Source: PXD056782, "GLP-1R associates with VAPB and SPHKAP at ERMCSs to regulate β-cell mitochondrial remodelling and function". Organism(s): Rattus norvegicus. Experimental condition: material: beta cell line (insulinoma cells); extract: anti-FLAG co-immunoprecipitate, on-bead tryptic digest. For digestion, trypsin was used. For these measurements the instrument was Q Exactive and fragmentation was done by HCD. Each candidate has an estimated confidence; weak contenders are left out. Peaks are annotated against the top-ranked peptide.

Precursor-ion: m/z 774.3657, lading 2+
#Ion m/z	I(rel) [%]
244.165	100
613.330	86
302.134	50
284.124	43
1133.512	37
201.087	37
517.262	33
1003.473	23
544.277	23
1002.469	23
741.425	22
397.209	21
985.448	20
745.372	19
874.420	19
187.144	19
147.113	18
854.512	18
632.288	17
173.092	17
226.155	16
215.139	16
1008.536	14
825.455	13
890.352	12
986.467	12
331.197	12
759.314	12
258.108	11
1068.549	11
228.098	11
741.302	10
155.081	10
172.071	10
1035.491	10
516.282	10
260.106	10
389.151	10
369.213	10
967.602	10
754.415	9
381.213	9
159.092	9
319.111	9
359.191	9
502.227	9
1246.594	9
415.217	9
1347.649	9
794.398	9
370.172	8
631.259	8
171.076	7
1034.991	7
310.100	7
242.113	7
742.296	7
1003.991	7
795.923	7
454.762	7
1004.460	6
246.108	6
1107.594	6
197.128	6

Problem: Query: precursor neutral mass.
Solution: Subtract 1.00728 from the m/z and multiply the result by 2: 1546.717 Da.

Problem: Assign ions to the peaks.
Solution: 147.113 y1, 244.165 y2, 359.191 y3, 517.262 y5, 632.288 y6, 745.372 y7, 874.420 y8, 1002.469 y9, 1133.512 y10, 1246.594 y11, 1347.649 y12, 201.087 b2, 302.134 b3, 415.217 b4, 226.155 y2-18, 985.448 y9-17, 284.124 b3-18, 397.209 b4-18, 173.092 a2, 187.144 internal TL-28, 197.128 internal TL-18, 215.139 internal TL, 258.108 internal QE, 260.106 internal MQ, 389.151 internal MQE, 1003.473 y9 iso1

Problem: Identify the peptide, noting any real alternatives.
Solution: AETLMQELDGTDPK
Assignment confidence: confident
Other possibilities: nothing close